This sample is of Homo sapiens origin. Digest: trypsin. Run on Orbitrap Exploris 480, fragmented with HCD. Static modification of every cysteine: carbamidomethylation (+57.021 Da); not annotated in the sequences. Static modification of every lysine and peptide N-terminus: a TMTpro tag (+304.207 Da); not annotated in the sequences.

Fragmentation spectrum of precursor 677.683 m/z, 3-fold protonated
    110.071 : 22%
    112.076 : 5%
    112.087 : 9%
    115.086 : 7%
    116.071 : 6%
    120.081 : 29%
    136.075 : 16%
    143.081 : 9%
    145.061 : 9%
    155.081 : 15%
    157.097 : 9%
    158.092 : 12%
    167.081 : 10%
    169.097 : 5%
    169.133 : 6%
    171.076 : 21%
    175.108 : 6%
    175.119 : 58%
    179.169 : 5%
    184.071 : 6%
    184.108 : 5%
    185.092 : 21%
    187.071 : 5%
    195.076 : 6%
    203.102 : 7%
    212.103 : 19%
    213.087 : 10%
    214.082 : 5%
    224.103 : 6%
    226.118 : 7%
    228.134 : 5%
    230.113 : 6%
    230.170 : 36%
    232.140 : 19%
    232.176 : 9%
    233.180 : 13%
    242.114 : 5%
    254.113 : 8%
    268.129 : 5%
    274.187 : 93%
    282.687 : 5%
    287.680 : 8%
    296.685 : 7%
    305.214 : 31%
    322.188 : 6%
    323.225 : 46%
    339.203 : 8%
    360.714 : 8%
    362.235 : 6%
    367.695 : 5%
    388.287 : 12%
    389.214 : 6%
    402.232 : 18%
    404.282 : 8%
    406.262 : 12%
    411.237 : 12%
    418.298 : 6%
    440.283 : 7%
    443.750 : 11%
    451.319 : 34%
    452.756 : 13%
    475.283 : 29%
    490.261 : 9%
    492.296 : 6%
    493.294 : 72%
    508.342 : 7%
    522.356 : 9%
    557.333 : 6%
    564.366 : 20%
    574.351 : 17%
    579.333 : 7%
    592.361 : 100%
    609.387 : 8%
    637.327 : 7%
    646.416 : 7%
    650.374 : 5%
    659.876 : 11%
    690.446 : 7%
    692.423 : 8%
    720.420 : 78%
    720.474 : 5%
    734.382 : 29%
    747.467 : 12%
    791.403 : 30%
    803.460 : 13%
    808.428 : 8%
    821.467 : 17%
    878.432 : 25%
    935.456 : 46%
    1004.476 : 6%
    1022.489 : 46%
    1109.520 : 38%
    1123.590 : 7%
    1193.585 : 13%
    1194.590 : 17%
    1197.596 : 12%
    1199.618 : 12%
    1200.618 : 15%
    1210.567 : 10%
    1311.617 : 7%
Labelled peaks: y_1 +R at 175.119 | y_2 +V at 274.187 | y_3 +D at 389.214 | y_4 +T at 490.261 | y_5 +F at 637.327 | y_6 +P at 734.382 | y_6²⁺ at 367.695 | y_7 +G at 791.403 | y_8 +S at 878.432 | y_9 +G at 935.456 | y_10 +S at 1022.489 | y_11 +S at 1109.520 | y_12 +T at 1210.567 | y_13 +T at 1311.617 | b_1 +T at 406.262 | b_2 +S at 493.294 | b_3 +V at 592.361 | b_4 +Q at 720.420 | b_5 +T at 821.467 | y_1-NH3 at 158.092 | y_10-H2O at 1004.476 | b_2-H2O at 475.283 | b_3-H2O at 574.351 | b_5-H2O at 803.460 | a_3 at 564.366 | a_4 at 692.423 | int. SG at 145.061 | int. GP at 155.081 | int. TT-CO at 175.108 | int. TT-H2O at 185.092 | int. TT at 203.102 | int. QT-H2O at 212.103 | int. SGP-H2O at 224.103 | int. VQ at 228.134 | int. QT at 230.113 | int. SGP at 242.114 | imm. R-NH3 at 112.087 | imm. F at 120.081 | tag ion at 305.214
Rank 1: TSVQTTSSGSGPFTDVR
Conf.: confident
Also possible: -
Monoisotopic mass: 2030.0241 Da | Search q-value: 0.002 | Source protein: Fibronectin (FN1, P02751) | Protein positions: 274-290 | Protein's organism: Homo sapiens | Precursor neutral mass: 2030.027 Da | Order taken from the database: none